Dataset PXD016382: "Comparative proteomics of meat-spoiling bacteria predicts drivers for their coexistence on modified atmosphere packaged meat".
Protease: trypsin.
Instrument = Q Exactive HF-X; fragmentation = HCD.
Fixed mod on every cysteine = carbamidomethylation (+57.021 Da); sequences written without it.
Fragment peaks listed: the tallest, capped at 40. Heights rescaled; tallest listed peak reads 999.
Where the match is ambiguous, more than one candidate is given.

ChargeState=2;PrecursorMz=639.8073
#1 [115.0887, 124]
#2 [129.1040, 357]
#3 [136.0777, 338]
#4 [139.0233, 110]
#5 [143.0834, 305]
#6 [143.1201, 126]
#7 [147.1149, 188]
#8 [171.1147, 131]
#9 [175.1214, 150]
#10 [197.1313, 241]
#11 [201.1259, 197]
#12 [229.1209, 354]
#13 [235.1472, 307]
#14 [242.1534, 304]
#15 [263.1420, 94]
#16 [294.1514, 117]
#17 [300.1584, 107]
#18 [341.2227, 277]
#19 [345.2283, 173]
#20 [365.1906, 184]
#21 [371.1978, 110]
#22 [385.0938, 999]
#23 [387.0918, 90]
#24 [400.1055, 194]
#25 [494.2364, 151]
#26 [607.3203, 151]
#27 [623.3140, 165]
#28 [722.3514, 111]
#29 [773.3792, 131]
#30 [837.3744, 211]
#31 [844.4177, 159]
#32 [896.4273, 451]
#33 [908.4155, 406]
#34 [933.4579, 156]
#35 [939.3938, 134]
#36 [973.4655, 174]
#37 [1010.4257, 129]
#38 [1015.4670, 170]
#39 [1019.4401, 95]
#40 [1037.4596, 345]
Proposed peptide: AAVEAN[Deamidated]DIEAM[Oxidation]K
How sure: weak, 50%
Competing matches: AAVEAN[Deamidated]DLEAM[Oxidation]K, weak, 50%
Precursor neutral mass: 1277.600 Da
Fragment annotation, assuming the first:
ion	m/z
a2	115.0887
y1-H2O	129.1040
b2	143.0834
y1	147.1149
b3	242.1534
y2	294.1514
int AVE	300.1584
y3	365.1906
b4	371.1978
y4	494.2364
y5	607.3203
y6	722.3514
y7-CH4SO	773.3792
y7	837.3744
y8-CH4SO	844.4177
y8	908.4155
y9-CH4SO	973.4655
y9-H2O	1019.4401
y9	1037.4596